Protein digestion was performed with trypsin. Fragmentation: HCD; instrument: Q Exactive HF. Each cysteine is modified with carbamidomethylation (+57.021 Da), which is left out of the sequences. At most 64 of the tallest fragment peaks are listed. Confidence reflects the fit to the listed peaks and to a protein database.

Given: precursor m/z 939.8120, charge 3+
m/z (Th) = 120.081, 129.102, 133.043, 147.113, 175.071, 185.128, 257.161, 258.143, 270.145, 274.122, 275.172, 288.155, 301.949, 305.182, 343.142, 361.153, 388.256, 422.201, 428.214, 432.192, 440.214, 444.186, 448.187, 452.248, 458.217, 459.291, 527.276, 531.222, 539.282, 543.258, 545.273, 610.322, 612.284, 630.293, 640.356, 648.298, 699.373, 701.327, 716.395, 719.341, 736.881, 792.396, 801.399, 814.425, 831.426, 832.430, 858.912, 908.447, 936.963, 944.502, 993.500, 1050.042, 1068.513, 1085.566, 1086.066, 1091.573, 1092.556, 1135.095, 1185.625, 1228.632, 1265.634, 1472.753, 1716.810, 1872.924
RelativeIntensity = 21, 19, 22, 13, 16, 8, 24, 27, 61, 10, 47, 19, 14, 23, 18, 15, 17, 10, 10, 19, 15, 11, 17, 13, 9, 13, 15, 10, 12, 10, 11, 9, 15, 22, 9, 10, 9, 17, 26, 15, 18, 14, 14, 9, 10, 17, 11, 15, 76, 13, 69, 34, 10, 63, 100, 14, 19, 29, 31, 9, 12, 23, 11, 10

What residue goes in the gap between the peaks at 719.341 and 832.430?
The gap comes to 113.089. The residue that fits is leucine or isoleucine (L/I), residue mass 113.084.

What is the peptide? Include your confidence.
SSLCTVAILGVDEPFHFLDQEAIQK
How sure: secure, 99%

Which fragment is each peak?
{"F immonium": 120.081, "y1-18": 129.102, "C(cam) immonium": 133.043, "y1": 147.113, "b2": 175.071, "int(AI)": 185.128, "y2-18": 257.161, "y2-17": 258.143, "b3-18": 270.145, "int(LC)": 274.122, "y2": 275.172, "b3": 288.155, "int(SLC-18)": 343.142, "int(SLC)": 361.153, "y3": 388.256, "int(CTVA)": 432.192, "b4": 448.187, "y4": 459.291, "b5-18": 531.222, "b6-18": 630.293, "b6": 648.298, "y6-17": 699.373, "b7-18": 701.327, "y6": 716.395, "b7": 719.341, "y12(2+)": 736.881, "y13-18(2+)": 792.396, "y13(2+)": 801.399, "b8-18": 814.425, "y7": 831.426, "b8": 832.430, "y14(2+)": 858.912, "y15(2+)": 908.447, "y16(2+)": 936.963, "y8": 944.502, "y17(2+)": 993.500, "y18(2+)": 1050.042, "y19(2+)": 1085.566, "y19(2+) 13C": 1086.066, "y9": 1091.573, "y20(2+)": 1135.095, "y21(2+)": 1185.625, "y10": 1228.632, "y22(2+)": 1265.634, "y12": 1472.753, "y14": 1716.810, "y16": 1872.924}